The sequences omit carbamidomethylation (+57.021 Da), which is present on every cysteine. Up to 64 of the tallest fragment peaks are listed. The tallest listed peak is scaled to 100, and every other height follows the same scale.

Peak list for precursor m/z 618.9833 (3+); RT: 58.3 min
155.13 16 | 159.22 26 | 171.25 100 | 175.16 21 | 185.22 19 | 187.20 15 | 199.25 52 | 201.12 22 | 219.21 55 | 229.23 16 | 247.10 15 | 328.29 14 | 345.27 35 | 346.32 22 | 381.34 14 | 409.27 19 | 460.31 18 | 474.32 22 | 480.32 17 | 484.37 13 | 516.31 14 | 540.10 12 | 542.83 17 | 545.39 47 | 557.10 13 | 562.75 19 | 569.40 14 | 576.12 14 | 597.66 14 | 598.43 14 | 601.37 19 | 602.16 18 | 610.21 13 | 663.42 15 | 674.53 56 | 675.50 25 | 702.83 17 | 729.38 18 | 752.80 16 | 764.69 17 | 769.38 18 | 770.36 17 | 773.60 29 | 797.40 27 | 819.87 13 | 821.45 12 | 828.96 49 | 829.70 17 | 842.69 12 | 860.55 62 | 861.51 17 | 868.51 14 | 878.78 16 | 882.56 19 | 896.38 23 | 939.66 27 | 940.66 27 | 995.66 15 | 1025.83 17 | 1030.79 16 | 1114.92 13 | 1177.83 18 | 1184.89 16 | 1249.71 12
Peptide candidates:
- VVEAAHAM[Oxidation]GISVEAELGR, 99%
Mods: oxidation on M8
Elemental formula: C78H131N23O27S
Mass error: -1.3 ppm
Share of listed intensity explained: 45%
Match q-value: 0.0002
Observed mass: 1853.928 Da
Order not fixed by the main ion series: A4-A7, L16-G17
Interpreted peaks: a2 = 171.25 | y8 = 860.55 | y6 = 674.53 | b2 = 199.25 | y16++ = 828.96 | y5 = 545.39 | y3 = 345.27 | y7 = 773.60 | y6 13C = 675.50 | y4 = 474.32 | y1 = 175.16 | b9 = 882.56 | y11 = 1177.83 | y8 13C = 861.51 | y15++ = 764.69 | y10 = 1030.79 | y17++ = 878.78 | b10 = 995.66 | b3 = 328.29 | b4-H2O = 381.34

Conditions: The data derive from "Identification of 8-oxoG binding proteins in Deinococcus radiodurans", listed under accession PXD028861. Species sampled: Deinococcus radiodurans R1 = ATCC 13939 = DSM 20539. Recorded for this sample: strain: R1 (ATCC 13939); material: whole-cell lysate; genotype: wild type; treatment: 8-oxoG-modified RNA bait; medium: TGY; time: harvested at OD600 0.8; extract: RNA affinity pull-down eluate. The digesting enzyme was trypsin. These are HCD spectra. Fragment m/z values are accurate only to about 0.5.